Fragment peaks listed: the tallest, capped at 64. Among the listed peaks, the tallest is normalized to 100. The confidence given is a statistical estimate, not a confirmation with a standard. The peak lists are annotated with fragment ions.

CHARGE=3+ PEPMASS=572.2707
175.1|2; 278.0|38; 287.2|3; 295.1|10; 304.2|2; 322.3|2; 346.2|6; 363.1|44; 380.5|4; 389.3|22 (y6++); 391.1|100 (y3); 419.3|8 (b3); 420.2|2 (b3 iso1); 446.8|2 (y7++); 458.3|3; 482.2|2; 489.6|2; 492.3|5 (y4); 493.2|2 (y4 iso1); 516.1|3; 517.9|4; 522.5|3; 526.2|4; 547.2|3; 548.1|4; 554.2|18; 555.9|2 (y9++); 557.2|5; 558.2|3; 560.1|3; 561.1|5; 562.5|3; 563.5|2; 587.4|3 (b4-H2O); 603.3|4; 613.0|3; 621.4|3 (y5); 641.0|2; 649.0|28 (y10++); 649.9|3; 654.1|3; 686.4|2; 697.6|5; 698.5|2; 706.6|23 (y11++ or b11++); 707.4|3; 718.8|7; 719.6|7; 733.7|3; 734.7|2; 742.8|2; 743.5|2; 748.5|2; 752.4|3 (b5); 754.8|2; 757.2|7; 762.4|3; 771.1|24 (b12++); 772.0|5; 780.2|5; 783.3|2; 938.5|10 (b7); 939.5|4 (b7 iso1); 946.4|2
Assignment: FRDWFADRETSER
Certainty: confident
Mods: none
Elemental formula: C75H107N23O24
Precursor error: +2.5 ppm
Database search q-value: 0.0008
Protein match: Lactate utilization protein B (lutB, O07021)
Position in protein: 462-474
Taxon: Bacillus subtilis
Observed mass: 1713.790 Da

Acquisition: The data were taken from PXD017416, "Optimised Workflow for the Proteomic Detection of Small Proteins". Biological source: Bacillus subtilis subsp. subtilis str. 168. Sample conditions: strain: 168 trp+; material: cells (intracellular proteins); extract: Arg-C digest; method: LTQ Orbitrap Elite, CID. Fragmentation mode: CID. Fragment m/z values are accurate only to about 0.5.